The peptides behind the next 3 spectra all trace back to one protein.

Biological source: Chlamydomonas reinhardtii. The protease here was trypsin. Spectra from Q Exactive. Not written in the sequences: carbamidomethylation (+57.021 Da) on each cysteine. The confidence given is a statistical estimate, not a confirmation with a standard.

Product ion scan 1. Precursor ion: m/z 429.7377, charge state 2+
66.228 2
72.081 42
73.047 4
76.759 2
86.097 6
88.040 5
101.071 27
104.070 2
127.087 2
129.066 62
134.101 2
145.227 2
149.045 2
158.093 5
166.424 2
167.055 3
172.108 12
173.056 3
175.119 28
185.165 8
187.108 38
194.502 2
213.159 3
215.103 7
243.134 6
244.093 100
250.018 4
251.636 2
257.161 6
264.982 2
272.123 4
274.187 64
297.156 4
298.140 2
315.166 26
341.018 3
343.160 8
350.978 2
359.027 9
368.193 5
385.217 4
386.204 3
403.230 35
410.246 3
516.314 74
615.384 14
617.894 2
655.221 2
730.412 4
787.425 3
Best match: AGDVLEVR (0.99)
Fragment annotation: 244.093 -> b3 | 516.314 -> y4 | 274.187 -> y2 | 129.066 -> b2 | 72.081 -> Imm-V | 187.108 -> internal DV-28 | 403.230 -> y3 | 175.119 -> y1 | 101.071 -> a2 | 315.166 -> a4 | 615.384 -> y5 | 343.160 -> b4 | 185.165 -> internal VL-28 | 215.103 -> internal DV | 257.161 -> y2-17 | 86.097 -> Imm-L/I | 243.134 -> internal LE | 158.093 -> y1-17 | 88.040 -> Imm-D | 272.123 -> internal GDV | 385.217 -> y3-18 | 730.412 -> y6 | 386.204 -> y3-17 | 787.425 -> y7 | 213.159 -> internal VL | 173.056 -> internal GD

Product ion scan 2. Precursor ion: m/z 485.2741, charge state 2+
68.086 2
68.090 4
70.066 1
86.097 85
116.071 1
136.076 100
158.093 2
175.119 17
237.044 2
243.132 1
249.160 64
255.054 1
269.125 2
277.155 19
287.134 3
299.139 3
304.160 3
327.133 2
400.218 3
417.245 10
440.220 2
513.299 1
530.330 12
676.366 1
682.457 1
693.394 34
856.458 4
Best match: LYYLLER (0.99)
Fragment annotation: 136.076 -> Imm-Y | 86.097 -> Imm-L/I | 249.160 -> a2 | 693.394 -> y5 | 277.155 -> b2 | 175.119 -> y1 | 530.330 -> y4 | 417.245 -> y3 | 856.458 -> y6 | 400.218 -> y3-17 | 304.160 -> y2 | 299.139 -> internal YY-28 | 287.134 -> y2-17 | 158.093 -> y1-17 | 440.220 -> b3 | 327.133 -> internal YY | 243.132 -> internal LE | 513.299 -> y4-17 | 676.366 -> y5-17

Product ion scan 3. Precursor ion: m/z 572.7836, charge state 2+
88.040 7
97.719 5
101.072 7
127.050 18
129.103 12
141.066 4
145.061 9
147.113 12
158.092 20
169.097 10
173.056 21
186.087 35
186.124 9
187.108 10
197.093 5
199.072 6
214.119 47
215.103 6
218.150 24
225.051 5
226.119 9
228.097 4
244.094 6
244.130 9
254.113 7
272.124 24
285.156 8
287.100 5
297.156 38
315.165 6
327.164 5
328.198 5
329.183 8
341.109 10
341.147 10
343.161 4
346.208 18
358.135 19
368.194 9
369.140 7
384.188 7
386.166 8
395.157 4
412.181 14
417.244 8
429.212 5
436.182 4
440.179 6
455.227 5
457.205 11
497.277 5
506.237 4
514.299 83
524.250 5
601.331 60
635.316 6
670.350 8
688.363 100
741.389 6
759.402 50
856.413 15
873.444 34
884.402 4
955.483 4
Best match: GDVNASSPAQAK (0.99)
Fragment annotation: 688.363 -> y7 | 514.299 -> y5 | 601.331 -> y6 | 759.402 -> y8 | 214.119 -> internal VN | 297.156 -> internal PAQ | 186.087 -> internal NA | 873.444 -> y9 | 218.150 -> y2 | 272.124 -> b3 | 173.056 -> b2 | 158.092 -> internal NA-28 | 346.208 -> y3 | 856.413 -> y9-17 | 129.103 -> y1-18 | 147.113 -> y1 | 457.205 -> b5 | 169.097 -> internal PA | 187.108 -> internal DV-28 | 244.130 -> a3 | 145.061 -> a2 | 186.124 -> internal VN-28 | 368.194 -> internal PAQA | 670.350 -> y7-18 | 329.183 -> y3-17 | 417.244 -> y4 | 285.156 -> internal VNA | 386.166 -> b4 | 384.188 -> internal SPAQ | 369.140 -> b4-17 | 88.040 -> Imm-D | 101.072 -> Imm-Q | 254.113 -> b3-18 | 440.179 -> b5-17 | 741.389 -> y8-18 | 215.103 -> internal DV | 328.198 -> y3-18 | 429.212 -> a5 | 497.277 -> y5-17 | 343.161 -> internal ASSP | 955.483 -> y10-17

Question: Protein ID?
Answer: Uncharacterized protein (CHLRE_07g322500v5, A8I7A8).

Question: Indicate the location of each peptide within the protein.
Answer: GDVNASSPAQAK (63-74), AGDVLEVR (214-221), LYYLLER (289-295).

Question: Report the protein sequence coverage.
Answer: The sequence coverage is 27 of 312 residues, equal to 9%.